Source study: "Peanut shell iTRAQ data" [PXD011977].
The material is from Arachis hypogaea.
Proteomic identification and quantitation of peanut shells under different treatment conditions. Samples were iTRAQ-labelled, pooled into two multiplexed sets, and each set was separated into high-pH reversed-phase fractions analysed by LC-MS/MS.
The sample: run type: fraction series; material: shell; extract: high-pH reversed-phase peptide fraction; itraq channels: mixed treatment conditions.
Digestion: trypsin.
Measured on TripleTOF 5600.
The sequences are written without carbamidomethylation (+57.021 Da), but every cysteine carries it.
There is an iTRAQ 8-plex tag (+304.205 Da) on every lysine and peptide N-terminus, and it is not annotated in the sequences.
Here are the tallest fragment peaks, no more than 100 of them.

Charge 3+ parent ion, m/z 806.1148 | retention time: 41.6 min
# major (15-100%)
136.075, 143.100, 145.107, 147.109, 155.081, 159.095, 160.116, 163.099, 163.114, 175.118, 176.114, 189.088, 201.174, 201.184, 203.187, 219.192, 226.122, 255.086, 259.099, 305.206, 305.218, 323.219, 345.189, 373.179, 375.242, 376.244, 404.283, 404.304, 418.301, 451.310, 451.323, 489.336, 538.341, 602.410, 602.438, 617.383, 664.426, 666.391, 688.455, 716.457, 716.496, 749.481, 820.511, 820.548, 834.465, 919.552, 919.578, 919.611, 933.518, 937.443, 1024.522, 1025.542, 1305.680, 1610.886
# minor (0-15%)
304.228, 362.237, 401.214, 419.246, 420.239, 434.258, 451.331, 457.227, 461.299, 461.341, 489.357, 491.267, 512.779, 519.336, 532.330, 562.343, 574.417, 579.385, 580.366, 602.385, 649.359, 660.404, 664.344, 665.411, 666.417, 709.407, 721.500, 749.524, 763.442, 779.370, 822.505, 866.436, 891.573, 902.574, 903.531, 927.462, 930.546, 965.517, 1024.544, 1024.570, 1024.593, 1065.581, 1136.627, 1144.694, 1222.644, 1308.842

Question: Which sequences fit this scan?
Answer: AILFAVPGAFTPTCSQK, probability 0.99

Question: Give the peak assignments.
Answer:
b1 376.244
b5 820.511
b3 602.410
b2 489.336
b4 749.481
b6 919.578
y1 451.323
b9 1144.694
a2 461.341
y3 666.417
a3 574.417
y6 1024.544
y6++ 512.779
y2 579.385
y2-NH3 562.343

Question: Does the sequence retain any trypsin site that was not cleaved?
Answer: No missed sites.